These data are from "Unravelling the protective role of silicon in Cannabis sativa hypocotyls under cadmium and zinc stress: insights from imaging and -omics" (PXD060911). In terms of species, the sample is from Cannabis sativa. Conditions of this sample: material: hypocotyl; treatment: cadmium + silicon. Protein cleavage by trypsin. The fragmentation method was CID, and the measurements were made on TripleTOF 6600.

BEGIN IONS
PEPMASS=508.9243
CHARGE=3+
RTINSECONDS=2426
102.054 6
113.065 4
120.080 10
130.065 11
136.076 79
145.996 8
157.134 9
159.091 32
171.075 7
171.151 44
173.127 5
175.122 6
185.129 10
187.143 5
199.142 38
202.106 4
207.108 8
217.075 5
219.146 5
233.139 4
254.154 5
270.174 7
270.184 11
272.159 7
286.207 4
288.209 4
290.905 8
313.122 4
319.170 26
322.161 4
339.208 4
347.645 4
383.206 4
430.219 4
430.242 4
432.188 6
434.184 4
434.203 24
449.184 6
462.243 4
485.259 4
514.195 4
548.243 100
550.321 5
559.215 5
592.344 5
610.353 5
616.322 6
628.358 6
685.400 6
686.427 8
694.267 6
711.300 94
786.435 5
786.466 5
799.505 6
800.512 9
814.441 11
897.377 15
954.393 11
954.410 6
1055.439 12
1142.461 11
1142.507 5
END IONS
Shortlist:
- VVALSTGWYNDGSR (prob. 0.99)
Mods: none
Bond coverage: 11 of 13
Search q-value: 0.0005
Fragment matches:
175.122,y1
319.170,y3
434.203,y4
548.243,y5
711.300,y6
897.377,y7
954.410,y8
1055.439,y9
1142.507,y10
199.142,b2
270.184,b3
628.358,b7
814.441,b8
694.267,y6-NH3
347.645,y6-NH3++
610.353,b7-H2O
171.151,a2
157.134,int. AL-CO
185.129,int. AL
272.159,int. ALS
432.188,int. STGW
136.076,immonium Y
159.091,immonium W